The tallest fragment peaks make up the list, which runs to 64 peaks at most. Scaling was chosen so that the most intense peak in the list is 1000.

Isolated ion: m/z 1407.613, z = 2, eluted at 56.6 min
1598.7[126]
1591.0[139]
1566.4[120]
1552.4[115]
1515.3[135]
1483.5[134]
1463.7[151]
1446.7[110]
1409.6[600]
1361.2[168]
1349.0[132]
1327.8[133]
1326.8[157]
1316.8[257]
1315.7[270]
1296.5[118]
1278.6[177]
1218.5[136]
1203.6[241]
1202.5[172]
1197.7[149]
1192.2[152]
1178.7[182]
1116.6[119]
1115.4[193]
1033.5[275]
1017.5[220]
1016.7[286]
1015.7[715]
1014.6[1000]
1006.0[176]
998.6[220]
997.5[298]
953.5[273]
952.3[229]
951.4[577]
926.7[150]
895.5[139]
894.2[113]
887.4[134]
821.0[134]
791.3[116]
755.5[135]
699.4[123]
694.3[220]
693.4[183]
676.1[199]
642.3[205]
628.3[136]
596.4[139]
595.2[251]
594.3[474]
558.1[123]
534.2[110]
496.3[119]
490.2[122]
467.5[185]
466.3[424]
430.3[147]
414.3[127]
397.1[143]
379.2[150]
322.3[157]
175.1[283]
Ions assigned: 175.1 is y1; 322.3 is y2; 379.2 is y3; 466.3 is y4; 594.3 is y5; 693.4 is y6; 951.4 is y9; 1315.7 is y12; 534.2 is b5; 887.4 is b9-NH3; 952.3 is y9+i; 1316.8 is y12+i
Potential peptides: {"SQNGFGAQNYNGNFNSYGSNVQSGFR": "90%"}
Chemical formula: C120H168N38O42; Monoisotopic mass: 2813.2178 Da; Share of listed intensity explained: 24%; Backbone bonds with an ion: 9 of 25; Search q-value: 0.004; Measured neutral mass: 2813.211 Da; Order taken from the database: S1-F5, G6-F14, N15-Y17, G18-N20

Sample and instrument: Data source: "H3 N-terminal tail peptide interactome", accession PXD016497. Sampled organism(s): Xenopus laevis. Digestion of the proteins employed trypsin. Mass spectrometer Orbitrap Fusion, fragmentation HCD. Low-resolution MS/MS; allow 0.5 m/z on fragment masses.